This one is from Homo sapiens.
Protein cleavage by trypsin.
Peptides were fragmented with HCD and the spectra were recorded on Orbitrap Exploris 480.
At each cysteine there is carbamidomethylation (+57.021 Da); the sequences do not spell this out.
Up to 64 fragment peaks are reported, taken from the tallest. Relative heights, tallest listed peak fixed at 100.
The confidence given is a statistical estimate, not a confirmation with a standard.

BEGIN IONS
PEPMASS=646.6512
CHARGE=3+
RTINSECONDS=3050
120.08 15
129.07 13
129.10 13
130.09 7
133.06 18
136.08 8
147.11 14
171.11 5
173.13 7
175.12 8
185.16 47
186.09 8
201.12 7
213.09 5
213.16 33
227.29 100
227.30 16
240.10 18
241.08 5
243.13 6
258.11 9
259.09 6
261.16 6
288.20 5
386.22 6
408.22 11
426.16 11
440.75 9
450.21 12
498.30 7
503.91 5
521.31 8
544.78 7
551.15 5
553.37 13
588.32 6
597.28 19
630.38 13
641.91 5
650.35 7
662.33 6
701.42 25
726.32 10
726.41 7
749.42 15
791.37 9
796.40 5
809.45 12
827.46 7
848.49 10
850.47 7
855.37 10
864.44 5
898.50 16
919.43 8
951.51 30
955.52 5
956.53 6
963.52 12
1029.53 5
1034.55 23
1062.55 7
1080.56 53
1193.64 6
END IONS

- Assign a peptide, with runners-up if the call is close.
  RLDILDTAGQEEFGAM(+15.99)R (high)

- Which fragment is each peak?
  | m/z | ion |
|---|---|
| 597.28 | y5 |
| 898.50 | b8 |
| 120.08 | F immonium |
| 809.45 | b7-H2O |
| 450.21 | y4 |
| 855.37 | y7 |
| 726.32 | y6 |
| 791.37 | y7-CH4SO |
| 440.75 | b8-H2O 2+ |
| 175.12 | y1 |
| 919.43 | y8-CH4SO |
| 498.30 | b4 |
| 827.46 | b7 |
| 726.41 | b6 |
| 956.53 | b9 13C |
| 386.22 | y4-CH4SO |
| 662.33 | b12-H2O 2+ |
| 955.52 | b9 |

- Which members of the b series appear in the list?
  b4, b6, b7, b8 and b9.